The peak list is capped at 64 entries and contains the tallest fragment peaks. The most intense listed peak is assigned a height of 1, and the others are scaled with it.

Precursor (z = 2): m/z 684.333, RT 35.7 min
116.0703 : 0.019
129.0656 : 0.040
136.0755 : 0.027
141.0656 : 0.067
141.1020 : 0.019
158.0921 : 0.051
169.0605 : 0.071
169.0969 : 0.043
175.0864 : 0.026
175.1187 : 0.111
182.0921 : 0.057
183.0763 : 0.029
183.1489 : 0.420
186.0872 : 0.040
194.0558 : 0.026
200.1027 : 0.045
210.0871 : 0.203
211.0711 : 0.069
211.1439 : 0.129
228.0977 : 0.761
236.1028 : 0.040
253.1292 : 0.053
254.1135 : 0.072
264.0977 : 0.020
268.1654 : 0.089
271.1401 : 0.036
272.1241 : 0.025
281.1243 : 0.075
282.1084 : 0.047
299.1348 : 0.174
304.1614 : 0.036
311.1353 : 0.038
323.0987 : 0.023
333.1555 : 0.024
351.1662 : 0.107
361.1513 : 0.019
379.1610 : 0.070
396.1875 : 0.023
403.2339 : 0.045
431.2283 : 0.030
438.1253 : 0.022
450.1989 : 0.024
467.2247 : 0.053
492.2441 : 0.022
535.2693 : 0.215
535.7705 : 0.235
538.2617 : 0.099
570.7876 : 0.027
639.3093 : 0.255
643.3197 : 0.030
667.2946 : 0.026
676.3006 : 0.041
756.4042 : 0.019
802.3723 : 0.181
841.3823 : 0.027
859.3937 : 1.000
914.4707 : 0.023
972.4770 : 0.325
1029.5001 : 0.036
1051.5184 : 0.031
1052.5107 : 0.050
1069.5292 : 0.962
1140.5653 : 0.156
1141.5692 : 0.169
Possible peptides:
* (ac)-ANAPIGYTAYER [35%]
Measured neutral mass: 1366.651 Da
Peak labels: 175.1187 is y1, 304.1614 is y2, 467.2247 is y3, 538.2617 is y4, 639.3093 is y5, 802.3723 is y6, 859.3937 is y7, 972.4770 is y8, 1069.5292 is y9, 535.2693 is y9(2+), 1140.5653 is y10, 570.7876 is y10(2+), 228.0977 is b2, 299.1348 is b3, 396.1875 is b4, 158.0921 is y1-NH3, 450.1989 is y3-NH3, 841.3823 is y7-H2O, 1051.5184 is y9-H2O, 1052.5107 is y9-NH3, 210.0871 is b2-H2O, 211.0711 is b2-NH3, 281.1243 is b3-H2O, 282.1084 is b3-NH3, 379.1610 is b4-NH3, 492.2441 is b5-NH3, 200.1027 is a2, 271.1401 is a3, 141.1020 is int AP-CO, 169.0969 is int AP, 183.1489 is int PI-CO, 186.0872 is int NA, 211.1439 is int PI, 268.1654 is int PIG, 431.2283 is int PIGY, 136.0755 is Imm-Y, 535.7705 is y9(2+) M+1, 1141.5692 is y10 M+1

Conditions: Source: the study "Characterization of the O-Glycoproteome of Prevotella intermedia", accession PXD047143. organism=Prevotella intermedia ATCC 25611 = DSM 20706. Recorded for this sample: strain: ATCC 25611. Enzyme: trypsin. For these measurements the instrument was Orbitrap Fusion Lumos.